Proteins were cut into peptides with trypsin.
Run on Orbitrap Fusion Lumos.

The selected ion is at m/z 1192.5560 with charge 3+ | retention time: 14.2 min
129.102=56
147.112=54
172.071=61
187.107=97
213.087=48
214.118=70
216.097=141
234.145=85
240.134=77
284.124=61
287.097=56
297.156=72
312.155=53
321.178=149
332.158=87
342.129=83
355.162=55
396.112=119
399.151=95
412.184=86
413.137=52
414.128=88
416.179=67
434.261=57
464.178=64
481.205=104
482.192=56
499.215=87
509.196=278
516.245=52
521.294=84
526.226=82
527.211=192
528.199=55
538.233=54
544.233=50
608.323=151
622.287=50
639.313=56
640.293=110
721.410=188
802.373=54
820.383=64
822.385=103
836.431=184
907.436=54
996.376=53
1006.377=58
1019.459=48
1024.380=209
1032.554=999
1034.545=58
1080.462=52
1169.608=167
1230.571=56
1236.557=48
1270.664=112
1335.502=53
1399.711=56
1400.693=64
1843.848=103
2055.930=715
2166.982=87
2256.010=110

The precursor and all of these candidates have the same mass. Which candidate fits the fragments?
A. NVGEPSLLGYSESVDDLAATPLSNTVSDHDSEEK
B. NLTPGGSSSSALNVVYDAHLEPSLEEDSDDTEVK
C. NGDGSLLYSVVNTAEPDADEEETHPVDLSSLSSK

The answer is C. Count the b and y ions that match: 2 for A, 2 for B and 19 for C.

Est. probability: 0.99
Assigned peaks:
m/z 147.112: y1
m/z 234.145: y2
m/z 321.178: y3
m/z 434.261: y4
m/z 521.294: y5
m/z 608.323: y6
m/z 721.410: y7
m/z 836.431: y8
m/z 1032.554: y10
m/z 1169.608: y11
m/z 1270.664: y12
m/z 1399.711: y13
m/z 1843.848: y17
m/z 2055.930: y19
m/z 2256.010: y21
m/z 172.071: b2
m/z 287.097: b3
m/z 544.233: b6
m/z 820.383: b8
m/z 129.102: y1-H2O
m/z 1019.459: y19-H2O++
m/z 2166.982: y20-H2O
m/z 413.137: b5-H2O
m/z 414.128: b5-NH3
m/z 526.226: b6-H2O
m/z 527.211: b6-NH3
m/z 639.313: b7-H2O
m/z 640.293: b7-NH3
m/z 802.373: b8-H2O
m/z 187.107: int. SV
m/z 213.087: int. PD
m/z 214.118: int. VN
m/z 216.097: int. NT
m/z 284.124: int. PDA
m/z 312.155: int. PVD
m/z 342.129: int. EPD
m/z 399.151: int. PDAD
m/z 416.179: int. NTAE